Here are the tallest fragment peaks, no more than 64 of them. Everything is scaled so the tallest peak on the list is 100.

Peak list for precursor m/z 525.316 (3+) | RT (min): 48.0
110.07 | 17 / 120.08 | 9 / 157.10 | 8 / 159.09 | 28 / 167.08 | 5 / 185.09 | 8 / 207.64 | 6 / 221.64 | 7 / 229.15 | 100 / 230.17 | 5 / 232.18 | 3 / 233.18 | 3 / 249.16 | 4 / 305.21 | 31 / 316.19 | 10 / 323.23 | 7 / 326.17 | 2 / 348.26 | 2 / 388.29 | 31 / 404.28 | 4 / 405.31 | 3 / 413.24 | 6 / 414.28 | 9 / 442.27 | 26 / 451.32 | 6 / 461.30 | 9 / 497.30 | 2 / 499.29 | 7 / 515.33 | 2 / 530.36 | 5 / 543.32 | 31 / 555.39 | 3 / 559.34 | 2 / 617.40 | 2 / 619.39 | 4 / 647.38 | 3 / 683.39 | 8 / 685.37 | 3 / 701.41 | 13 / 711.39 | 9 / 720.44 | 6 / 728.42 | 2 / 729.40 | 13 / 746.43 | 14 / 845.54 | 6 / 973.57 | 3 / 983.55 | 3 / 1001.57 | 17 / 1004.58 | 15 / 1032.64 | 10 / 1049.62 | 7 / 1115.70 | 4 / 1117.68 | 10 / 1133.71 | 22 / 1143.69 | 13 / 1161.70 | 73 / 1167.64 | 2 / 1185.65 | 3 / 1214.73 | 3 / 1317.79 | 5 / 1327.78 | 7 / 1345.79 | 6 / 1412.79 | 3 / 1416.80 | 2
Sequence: [TMTpro]-HTWK[TMTpro]PSPL (prob. 99%)
Modified residues: a TMTpro tag on the N-terminus and a TMTpro tag on K4
Elemental formula: C62[13C]14H118N14[15N]4O17
Explained intensity: 68%
Cleavages seen: 6 of 7
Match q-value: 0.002
Order not fixed by the main ion series: P7-L8
Ion assignments: 229.15 = y2 | 316.19 = y3 | 413.24 = y4 | 845.54 = y5 | 442.27 = b1 | 221.64 = b1 2+ | 543.32 = b2 | 729.40 = b3 | 1161.70 = b4 | 1345.79 = b6 | 711.39 = b3-H2O | 1143.69 = b4-H2O | 1327.78 = b6-H2O | 414.28 = a1 | 515.33 = a2 | 701.41 = a3 | 1133.71 = a4 | 1317.79 = a6 | 157.10 = PS-CO internal | 167.08 = PS-H2O internal | 185.09 = PS internal | 530.36 = K[TMTpro]P internal | 617.40 = K[TMTpro]PS internal | 619.39 = WK[TMTpro] internal | 720.44 = TWK[TMTpro] internal | 110.07 = H immonium | 159.09 = W immonium | 305.21 = cleaved tag

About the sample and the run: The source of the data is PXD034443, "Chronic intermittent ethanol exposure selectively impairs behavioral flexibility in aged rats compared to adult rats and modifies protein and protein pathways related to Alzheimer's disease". Sample from Rattus norvegicus. Sample conditions: material: hippocampus; time: aged (70 weeks old at start); tmt mix: ethanol gavage and water gavage rats; fraction: 16. The sample was digested using trypsin. The peptides were measured on Q Exactive HF.